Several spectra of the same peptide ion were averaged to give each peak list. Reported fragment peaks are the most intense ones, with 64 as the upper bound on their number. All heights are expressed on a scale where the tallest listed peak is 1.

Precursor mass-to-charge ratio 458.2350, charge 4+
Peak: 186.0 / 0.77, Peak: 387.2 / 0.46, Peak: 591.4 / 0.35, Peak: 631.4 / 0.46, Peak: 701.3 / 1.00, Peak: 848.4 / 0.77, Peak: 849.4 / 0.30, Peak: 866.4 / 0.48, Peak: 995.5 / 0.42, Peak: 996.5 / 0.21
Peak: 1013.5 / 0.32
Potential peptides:
- ETITHHFFVSGIGQEK (confidence 0.60)
- something else (confidence 0.40)
Ions assigned:
| m/z | ion |
|---|---|
| 387.2 | y3-NH3 |
| 591.4 | b10-H2O^2+ |
| 631.4 | y6 |
| 701.3 | b6-H2O or y7-NH3 |
| 848.4 | b7-H2O |
| 849.4 | b7-H2O 13C |
| 866.4 | b7 |
| 995.5 | b8-H2O |
| 996.5 | b8-H2O 13C |
| 1013.5 | b8 |

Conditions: Organism of origin: Escherichia coli. Ions fragmented via HCD. Fragment masses are of low resolution, good to about 0.5 m/z.